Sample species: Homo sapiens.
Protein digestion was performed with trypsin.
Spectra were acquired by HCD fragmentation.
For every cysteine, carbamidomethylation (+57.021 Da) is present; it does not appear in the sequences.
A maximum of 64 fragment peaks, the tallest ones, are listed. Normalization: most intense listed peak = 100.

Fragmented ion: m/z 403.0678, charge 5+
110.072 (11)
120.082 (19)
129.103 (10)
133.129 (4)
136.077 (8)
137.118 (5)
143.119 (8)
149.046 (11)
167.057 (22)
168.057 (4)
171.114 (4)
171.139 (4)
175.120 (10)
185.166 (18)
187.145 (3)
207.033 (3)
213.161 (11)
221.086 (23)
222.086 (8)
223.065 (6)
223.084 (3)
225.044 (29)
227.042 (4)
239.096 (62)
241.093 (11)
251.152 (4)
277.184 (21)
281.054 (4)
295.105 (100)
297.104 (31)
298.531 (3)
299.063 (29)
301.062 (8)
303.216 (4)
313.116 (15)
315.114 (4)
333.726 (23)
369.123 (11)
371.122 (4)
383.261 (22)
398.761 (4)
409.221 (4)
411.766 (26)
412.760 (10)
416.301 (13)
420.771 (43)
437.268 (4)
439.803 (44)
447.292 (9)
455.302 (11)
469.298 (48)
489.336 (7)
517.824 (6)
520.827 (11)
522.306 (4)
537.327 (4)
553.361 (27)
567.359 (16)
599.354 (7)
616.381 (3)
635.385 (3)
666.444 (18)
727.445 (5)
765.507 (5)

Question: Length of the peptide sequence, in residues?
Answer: 17 amino acid residues.

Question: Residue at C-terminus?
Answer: R, that is, arginine.

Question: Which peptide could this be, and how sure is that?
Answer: {"RVTLEKLPPVLVLHLKR": "high, 99%"}

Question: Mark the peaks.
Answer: 110.072 imm. H | 120.082 b2-NH3++ | 175.120 y1 | 277.184 y4++ | 303.216 y2 | 333.726 y5++ | 383.261 y6++ | 411.766 b7-H2O++ | 416.301 y3 | 420.771 b7++ | 439.803 y7++ | 469.298 b8++ | 489.336 y8++ | 517.824 b9++ | 553.361 y4 | 567.359 b10++ | 599.354 b5 | 666.444 y5 | 727.445 b6 | 765.507 y6

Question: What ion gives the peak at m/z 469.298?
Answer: What appears at m/z 469.298 is b8++, namely the first 8 residues (RVTLEKLP), charge 2+.

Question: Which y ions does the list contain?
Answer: y1, y2, y3, y4, y5, y6, y7 and y8.

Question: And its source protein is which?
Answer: Ubiquitin carboxyl-terminal hydrolase 10 (USP10, Q14694), residues 672 to 688.